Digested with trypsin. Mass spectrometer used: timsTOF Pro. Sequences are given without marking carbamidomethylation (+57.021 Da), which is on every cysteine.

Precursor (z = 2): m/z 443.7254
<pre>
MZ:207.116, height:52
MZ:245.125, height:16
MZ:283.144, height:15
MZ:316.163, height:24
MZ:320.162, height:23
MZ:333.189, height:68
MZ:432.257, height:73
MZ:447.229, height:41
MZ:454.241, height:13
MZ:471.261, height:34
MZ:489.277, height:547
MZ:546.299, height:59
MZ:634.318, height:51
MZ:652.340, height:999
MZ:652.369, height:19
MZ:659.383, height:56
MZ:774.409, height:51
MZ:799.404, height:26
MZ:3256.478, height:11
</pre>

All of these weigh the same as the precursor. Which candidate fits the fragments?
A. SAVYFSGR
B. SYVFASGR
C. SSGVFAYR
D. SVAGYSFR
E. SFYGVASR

E: SFYGVASR.

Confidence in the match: 99%
Fragment annotation:
207.116 a2
245.125 y2-NH3
316.163 y3-NH3
320.162 int YGV
333.189 y3
432.257 y4
471.261 y5-H2O
489.277 y5
634.318 y6-H2O
652.340 y6
799.404 y7
Likely also present: IDIVGNTR (2+), giving y4 447.229, y5 546.299, y6 659.383, y7 774.409